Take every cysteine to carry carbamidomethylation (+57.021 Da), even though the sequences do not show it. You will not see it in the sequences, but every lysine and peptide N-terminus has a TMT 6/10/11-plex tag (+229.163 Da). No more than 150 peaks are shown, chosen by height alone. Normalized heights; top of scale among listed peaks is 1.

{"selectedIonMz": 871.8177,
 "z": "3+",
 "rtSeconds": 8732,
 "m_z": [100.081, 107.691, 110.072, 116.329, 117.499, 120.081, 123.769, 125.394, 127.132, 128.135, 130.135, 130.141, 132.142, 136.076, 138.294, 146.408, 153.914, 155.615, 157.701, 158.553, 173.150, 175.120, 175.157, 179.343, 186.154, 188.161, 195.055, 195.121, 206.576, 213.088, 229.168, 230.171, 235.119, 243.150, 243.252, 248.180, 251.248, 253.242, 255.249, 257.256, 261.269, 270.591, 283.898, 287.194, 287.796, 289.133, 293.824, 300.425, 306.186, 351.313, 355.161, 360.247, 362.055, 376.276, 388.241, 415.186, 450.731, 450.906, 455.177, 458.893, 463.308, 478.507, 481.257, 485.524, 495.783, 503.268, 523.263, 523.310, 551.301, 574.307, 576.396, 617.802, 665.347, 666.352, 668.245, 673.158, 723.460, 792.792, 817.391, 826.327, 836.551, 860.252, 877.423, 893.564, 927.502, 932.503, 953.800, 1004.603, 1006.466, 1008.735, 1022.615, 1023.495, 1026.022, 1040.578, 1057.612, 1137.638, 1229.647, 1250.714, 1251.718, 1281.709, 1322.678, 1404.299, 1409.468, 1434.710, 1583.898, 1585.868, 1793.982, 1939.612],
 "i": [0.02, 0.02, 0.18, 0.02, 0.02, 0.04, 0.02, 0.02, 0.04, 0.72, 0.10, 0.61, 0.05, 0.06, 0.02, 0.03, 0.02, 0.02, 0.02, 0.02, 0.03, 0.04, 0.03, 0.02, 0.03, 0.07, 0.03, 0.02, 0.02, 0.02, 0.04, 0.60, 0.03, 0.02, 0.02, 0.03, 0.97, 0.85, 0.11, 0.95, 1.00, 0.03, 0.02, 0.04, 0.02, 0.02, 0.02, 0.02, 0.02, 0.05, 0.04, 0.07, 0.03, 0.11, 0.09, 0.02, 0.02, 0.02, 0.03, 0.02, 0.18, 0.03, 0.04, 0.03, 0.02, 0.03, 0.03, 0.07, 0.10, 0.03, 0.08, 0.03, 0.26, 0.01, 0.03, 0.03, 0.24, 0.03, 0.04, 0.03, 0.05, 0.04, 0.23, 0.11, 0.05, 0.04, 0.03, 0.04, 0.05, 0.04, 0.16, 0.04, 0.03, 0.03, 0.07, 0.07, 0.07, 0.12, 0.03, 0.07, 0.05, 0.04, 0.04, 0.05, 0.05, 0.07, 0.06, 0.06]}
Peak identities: 376.276 y1; 463.308 y2; 576.396 y3; 723.460 y4; 836.551 y5; 893.564 y6; 1022.615 y7; 1137.638 y8; 1250.714 y9; 287.194 b1; 388.241 b2; 551.301 b3; 665.347 b4; 877.423 b6; 1006.466 b7; 1004.603 y7-H2O; 360.247 a2; 523.310 a3; 415.186 internal LDEG; 927.502 internal PDEKLD; 120.081 immonium F; 136.076 immonium Y; 230.171 tag ion; 127.132 reporter; 128.135 reporter; 130.135 reporter; 130.141 reporter; 666.352 b4 13C; 1251.718 y9 13C
Putative peptide: GTYNPDEKLDEGIFISK [0.99]
Molecular formula: C110[13C]12H192N23[15N]3O36
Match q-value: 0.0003
Taxon: Mytilus galloprovincialis
Observed mass: 2612.431 Da
Order taken from the database: P5-D6

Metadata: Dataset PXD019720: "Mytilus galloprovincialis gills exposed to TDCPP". Sampled organism(s): Mytilus galloprovincialis. The sample: run type: fraction series; material: gills; mixed conditions: control, solvent control (acetone) and TDCPP 10 µg/L at 7 and 28 days; extract: high pH reversed-phase peptide fraction; fraction: fraction 4. The peptides come from proteins digested with trypsin. What were the spectra measured on? LTQ Orbitrap Elite.